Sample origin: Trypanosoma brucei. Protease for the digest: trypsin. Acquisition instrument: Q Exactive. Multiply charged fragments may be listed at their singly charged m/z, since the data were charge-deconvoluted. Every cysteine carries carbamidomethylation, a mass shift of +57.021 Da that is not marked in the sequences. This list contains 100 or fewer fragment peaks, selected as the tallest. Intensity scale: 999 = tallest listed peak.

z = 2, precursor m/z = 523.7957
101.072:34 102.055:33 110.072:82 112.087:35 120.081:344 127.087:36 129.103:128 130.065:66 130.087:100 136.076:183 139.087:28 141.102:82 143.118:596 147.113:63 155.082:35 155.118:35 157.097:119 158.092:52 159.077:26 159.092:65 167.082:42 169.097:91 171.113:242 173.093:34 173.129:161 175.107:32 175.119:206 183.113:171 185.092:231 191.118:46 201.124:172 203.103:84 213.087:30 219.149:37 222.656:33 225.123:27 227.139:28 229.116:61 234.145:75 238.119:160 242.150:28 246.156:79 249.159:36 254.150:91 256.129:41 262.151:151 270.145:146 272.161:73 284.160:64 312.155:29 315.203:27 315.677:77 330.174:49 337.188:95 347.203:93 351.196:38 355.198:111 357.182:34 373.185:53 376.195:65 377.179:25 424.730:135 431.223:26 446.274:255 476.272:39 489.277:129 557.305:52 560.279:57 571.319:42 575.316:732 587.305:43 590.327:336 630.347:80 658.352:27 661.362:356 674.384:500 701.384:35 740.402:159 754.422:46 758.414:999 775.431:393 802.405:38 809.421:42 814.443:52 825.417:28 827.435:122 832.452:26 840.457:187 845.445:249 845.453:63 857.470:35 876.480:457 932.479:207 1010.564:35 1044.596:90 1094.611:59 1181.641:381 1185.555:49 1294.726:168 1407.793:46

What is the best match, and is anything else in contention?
{"GITTVEVTAR": "99%"}

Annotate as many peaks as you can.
{"575.316": "y5+", "143.118": "a2+", "674.384": "y6+", "876.480": "y8+", "775.431": "y7+", "446.274": "y4+", "171.113": "b2+", "185.092": "int(TT-H2O)", "175.119": "y1+", "201.124": "int(TV)", "183.113": "int(TV-H2O)", "173.129": "int(TV-CO)", "355.198": "b4-H2O+", "347.203": "y3+", "254.150": "b3-H2O+", "203.103": "int(TT)", "246.156": "y2+", "272.161": "b3+", "158.092": "y1-NH3+", "557.305": "y5-H2O+", "330.174": "y3-NH3+", "112.087": "imm(R-NH3)", "155.082": "int(TA-H2O)", "173.093": "int(TA)", "102.055": "imm(E)", "175.107": "int(TT-CO)"}

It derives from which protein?
Arginine N-methyltransferase, putative (Tb10.70.3860, Q38BP3), residues 406 to 415.

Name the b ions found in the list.
b2 and b3.